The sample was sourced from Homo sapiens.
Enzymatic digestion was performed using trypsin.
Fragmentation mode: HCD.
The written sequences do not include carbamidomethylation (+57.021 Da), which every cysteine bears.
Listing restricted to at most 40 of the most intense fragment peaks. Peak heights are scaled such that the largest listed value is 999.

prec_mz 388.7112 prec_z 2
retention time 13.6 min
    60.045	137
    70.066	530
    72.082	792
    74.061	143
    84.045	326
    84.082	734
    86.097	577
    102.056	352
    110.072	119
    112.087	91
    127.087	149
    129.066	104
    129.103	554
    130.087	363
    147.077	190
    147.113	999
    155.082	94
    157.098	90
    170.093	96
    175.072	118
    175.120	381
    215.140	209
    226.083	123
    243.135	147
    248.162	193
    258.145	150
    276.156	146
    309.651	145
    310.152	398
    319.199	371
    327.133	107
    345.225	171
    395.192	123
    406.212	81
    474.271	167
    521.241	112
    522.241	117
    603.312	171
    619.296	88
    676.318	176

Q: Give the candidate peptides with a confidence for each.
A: ENTLATK
Estimated probability: 85%

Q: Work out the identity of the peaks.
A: 147.113 [y1] | 84.082 [immonium K-NH3] | 86.097 [immonium L/I] | 129.103 [y1-H2O] | 319.199 [y3] | 130.087 [y1-NH3] | 102.056 [a1] | 84.045 [immonium E-H2O] | 248.162 [y2] | 74.061 [immonium T] | 226.083 [b2-H2O] | 327.133 [b3-H2O]

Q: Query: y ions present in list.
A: y1, y2 and y3.